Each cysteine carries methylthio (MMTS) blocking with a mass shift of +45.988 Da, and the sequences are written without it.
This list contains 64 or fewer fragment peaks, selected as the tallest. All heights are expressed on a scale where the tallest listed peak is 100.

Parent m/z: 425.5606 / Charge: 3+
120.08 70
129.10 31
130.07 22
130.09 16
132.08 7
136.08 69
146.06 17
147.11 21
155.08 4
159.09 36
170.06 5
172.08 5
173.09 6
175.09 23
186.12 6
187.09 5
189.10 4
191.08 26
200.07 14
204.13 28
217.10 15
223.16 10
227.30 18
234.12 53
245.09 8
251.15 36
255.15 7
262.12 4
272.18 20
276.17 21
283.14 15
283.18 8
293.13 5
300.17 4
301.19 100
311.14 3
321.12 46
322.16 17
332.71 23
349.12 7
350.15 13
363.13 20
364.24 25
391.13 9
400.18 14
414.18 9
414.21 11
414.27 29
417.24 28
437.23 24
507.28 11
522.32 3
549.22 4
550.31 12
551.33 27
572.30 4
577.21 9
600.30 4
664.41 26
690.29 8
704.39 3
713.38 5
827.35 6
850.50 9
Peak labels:
  147.11 y1+ +K
  204.13 y2+ +G
  301.19 y3+ +P
  414.27 y4+ +L
  551.33 y5+ +H
  276.17 y5++
  664.41 y6+ +L
  332.71 y6++
  850.50 y7+ +W
  507.28 y8++ +Y
  262.12 b2+ +NF
  129.10 y1-H2O+
  130.09 y1-NH3+
  186.12 y2-H2O+
  283.18 y3-H2O+
  417.24 y7-NH3++
  572.30 y9-NH3++
  245.09 b2-NH3+
  234.12 a2+
  155.08 internal-PG
  223.16 internal-LH-CO
  251.15 internal-LH
  272.18 internal-WL-CO
  283.14 internal-FY-CO
  300.17 internal-WL
  311.14 internal-FY
  322.16 internal-YW-CO
  350.15 internal-YW
  364.24 internal-LHL
  437.23 internal-WLH
  550.31 internal-WLHL
  600.30 internal-YWLH
  120.08 Imm-F
  136.08 Imm-Y
  159.09 Imm-W
Top hit: NFYWLHLPGK
Estimated probability: 0.99
Competing matches: none close
Precursor mass error: -0.6 ppm; Bond coverage: 8 of 9; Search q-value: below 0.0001; Measured neutral mass: 1273.660 Da; Residues the ladder does not order: N1-F2

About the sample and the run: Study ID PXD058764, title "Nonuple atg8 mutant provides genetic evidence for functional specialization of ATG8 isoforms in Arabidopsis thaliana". The sample was obtained from Arabidopsis thaliana. Enzyme used for proteolysis: trypsin. Precursors were fragmented using HCD; instrument: Orbitrap Exploris 480.